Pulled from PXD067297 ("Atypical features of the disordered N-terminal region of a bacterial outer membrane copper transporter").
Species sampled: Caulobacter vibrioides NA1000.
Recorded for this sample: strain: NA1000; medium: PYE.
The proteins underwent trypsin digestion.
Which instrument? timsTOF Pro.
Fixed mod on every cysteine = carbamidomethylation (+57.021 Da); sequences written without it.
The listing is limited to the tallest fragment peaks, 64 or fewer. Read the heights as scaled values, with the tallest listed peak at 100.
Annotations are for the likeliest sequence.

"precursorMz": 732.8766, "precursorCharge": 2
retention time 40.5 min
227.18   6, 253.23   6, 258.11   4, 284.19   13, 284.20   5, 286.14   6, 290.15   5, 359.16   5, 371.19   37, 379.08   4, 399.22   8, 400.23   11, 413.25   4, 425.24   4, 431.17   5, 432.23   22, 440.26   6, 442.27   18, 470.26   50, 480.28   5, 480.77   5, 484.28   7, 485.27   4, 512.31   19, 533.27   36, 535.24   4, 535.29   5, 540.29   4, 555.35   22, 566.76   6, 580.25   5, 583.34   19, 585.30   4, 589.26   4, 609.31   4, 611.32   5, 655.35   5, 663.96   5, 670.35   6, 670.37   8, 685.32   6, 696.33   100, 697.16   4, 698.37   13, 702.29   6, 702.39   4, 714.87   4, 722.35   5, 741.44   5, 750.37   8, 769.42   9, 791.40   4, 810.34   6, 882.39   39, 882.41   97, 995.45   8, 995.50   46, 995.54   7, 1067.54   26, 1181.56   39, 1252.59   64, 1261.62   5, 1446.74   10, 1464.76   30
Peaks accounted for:
m/z 432.23: y3
m/z 533.27: y4
m/z 696.33: y5
m/z 882.41: y6
m/z 995.50: y7
m/z 1181.56: y9
m/z 1252.59: y10
m/z 284.20: b3
m/z 399.22: b4
m/z 470.26: b5
m/z 583.34: b6
m/z 769.42: b7
m/z 442.27: a5
m/z 555.35: a6
m/z 258.11: int QE
m/z 359.16: int TQE
m/z 371.19: int LADA
Suggested sequence: VLADALWYTQER
Estimated probability: 99%
Modified residues: none
Formula: C67H101N17O20
Error: -1.5 ppm
Bonds covered: 8 of 11
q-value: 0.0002
Neutral mass: 1463.739 Da
Cleavage: one end was not made by the enzyme